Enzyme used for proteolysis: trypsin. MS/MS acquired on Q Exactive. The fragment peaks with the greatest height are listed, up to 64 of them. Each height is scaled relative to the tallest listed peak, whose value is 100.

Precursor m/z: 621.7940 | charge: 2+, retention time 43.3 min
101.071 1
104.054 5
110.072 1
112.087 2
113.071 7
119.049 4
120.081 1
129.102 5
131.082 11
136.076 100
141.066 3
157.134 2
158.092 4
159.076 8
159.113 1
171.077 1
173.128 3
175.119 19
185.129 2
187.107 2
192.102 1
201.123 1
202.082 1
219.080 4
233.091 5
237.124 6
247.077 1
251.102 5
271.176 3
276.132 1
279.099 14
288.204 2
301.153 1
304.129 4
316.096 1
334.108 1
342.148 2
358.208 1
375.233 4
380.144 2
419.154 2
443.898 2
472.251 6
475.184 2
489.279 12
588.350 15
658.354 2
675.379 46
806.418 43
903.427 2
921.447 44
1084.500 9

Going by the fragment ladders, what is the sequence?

The precursor m/z of 621.7940 at charge 2+ translates to a neutral mass of 1241.573 Da.

y-ion ladder, read starting at the C-terminus, from H2O plus a proton (19.018):
y1 175.119: +156.101 = R
y2 288.204: +113.085 = L/I
y3 375.233: +87.029 = S
y4 489.279: +114.046 = N
y5 588.350: +99.071 = V
y6 675.379: +87.029 = S
y7 806.418: +131.039 = M
y8 921.447: +115.029 = D
y9 1084.500: +163.053 = Y
Last y ion to MH+: 158.08 = possibly A + S, or G + T

Putting the steps together: <gap 158.08>YDMSVNSLR. This is not a full sequence. L is written for L/I.

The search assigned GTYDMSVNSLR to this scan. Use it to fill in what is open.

158.08: GT, 158.069 by calculation
The whole peptide comes to 1241.571 Da, against 1241.573 measured.

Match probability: 99%
Peak labels: 175.119 y1; 288.204 y2; 375.233 y3; 489.279 y4; 588.350 y5; 675.379 y6; 806.418 y7; 921.447 y8; 1084.500 y9; 159.076 b2; 158.092 y1-NH3; 271.176 y2-NH3; 358.208 y3-NH3; 472.251 y4-NH3; 658.354 y6-NH3; 903.427 y8-H2O; 141.066 b2-H2O; 304.129 b3-H2O; 419.154 b4-H2O; 131.082 a2; 159.113 internal SV-CO; 173.128 internal SL-CO; 187.107 internal SV; 201.123 internal SL; 202.082 internal NS; 219.080 internal MS; 247.077 internal DM; 251.102 internal YD-CO; 279.099 internal YD; 301.153 internal SVN; 316.096 internal DMS-H2O; 334.108 internal DMS; 380.144 internal TYD; 104.054 immonium M; 112.087 immonium R-NH3; 136.076 immonium Y